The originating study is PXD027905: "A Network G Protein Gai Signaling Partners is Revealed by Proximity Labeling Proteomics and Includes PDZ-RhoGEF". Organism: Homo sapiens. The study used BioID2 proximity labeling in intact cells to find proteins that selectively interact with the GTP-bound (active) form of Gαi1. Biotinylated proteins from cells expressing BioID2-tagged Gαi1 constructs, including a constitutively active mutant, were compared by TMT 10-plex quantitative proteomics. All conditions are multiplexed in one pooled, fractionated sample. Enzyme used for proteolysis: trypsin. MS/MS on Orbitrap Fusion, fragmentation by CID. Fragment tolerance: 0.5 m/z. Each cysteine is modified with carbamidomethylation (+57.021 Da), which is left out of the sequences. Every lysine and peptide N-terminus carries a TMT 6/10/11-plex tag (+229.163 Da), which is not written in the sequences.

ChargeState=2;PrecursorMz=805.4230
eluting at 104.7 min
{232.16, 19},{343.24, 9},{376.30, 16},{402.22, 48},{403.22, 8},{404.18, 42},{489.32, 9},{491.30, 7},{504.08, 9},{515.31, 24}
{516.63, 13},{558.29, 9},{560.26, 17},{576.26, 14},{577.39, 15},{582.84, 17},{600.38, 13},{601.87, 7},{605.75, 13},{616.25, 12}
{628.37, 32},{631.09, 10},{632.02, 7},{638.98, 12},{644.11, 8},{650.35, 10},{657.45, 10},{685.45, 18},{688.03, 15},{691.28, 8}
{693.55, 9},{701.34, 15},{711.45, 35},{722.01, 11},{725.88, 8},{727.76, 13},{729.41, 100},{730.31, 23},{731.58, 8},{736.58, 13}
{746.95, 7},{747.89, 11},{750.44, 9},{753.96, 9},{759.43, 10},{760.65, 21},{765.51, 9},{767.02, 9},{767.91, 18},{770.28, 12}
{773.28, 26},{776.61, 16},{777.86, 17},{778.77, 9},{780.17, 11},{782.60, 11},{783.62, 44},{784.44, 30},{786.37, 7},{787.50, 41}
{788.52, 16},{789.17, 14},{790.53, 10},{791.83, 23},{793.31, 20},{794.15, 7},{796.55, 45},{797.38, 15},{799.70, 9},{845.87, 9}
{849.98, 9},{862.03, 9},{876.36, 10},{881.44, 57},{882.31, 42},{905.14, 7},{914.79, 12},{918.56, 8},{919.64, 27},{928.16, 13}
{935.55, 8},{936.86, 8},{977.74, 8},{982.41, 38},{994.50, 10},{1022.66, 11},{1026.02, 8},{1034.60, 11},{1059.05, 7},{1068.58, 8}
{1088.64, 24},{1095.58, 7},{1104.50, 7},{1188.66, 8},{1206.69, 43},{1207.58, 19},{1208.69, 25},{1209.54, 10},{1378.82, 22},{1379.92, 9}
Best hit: GDLLTPPAPDGDGR (confidence 0.99)
Modifications: only the fixed ones
Formula: C66[13C]4H113N18[15N]O24
Calculated mass: 1608.8310 Da
Error: +0.3 ppm
Bonds covered: 7 of 13
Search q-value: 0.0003
Protein: 3'-5' exoribonuclease HELZ2 (HELZ2, Q9BYK8)
Protein positions: 262-275
Species: Homo sapiens
Observed mass: 1608.831 Da
Residues whose order the peaks leave open: G1-D2, P6-A8, P9-D10, G11-D12, G13-R14
Peak labels:
mz,ion
232.16,y2
402.22,b2
403.22,b2 13C
404.18,y4
515.31,b3
600.38,a4
616.25,y6
628.37,b4
711.45,b5-H2O
729.41,b5
730.31,b5 13C
796.55,p-H2O²⁺
881.44,y9
982.41,y10
994.50,b8
1095.58,y11
1188.66,b10-H2O
1206.69,b10
1207.58,b10 13C
1208.69,y12
1209.54,y12 13C
1378.82,b12
1379.92,b12 13C